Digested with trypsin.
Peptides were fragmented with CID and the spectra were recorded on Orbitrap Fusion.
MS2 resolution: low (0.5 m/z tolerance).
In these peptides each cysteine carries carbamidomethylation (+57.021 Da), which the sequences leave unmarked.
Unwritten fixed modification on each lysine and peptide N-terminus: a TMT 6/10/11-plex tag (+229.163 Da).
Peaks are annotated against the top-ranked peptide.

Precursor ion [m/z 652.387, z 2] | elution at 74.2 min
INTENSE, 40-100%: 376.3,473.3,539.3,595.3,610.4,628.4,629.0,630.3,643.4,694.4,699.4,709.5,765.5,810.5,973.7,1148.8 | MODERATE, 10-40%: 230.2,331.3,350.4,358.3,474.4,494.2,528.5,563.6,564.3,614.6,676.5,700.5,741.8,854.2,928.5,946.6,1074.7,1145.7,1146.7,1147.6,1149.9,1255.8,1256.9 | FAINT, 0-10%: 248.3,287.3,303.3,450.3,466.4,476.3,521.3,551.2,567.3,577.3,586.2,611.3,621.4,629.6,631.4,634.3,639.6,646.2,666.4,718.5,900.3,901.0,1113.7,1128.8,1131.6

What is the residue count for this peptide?
Length: 7 residues.

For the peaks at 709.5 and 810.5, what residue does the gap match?
The separation is 101.0, consistent with threonine (T) at residue mass 101.0.

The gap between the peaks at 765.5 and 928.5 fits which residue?
The residue matching the gap of 163.0 is tyrosine (Y), residue mass 163.1.

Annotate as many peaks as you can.
- 376.3: y1 +K
- 539.3: y2 +Y
- 610.4: y3 +A
- 709.5: y4 +V
- 810.5: y5 +T
- 973.7: y6 +Y
- 331.3: b1 +T
- 494.2: b2 +Y
- 595.3: b3 +T
- 694.4: b4 +V
- 765.5: b5 +A
- 928.5: b6 +Y
- 358.3: y1-H2O
- 521.3: y2-H2O
- 476.3: b2-H2O
- 577.3: b3-H2O
- 303.3: a1
- 466.4: a2
- 567.3: a3
- 666.4: a4
- 643.4: prec-H2O++
- 611.3: y3 13C

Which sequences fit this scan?
TYTVAYK
Chance of being right: 0.99

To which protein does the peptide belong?
Uncharacterized protein (PAPYR_5081, A0ABQ8UQP4), residues 16 to 22.

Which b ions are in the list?
b1, b2, b3, b4, b5 and b6.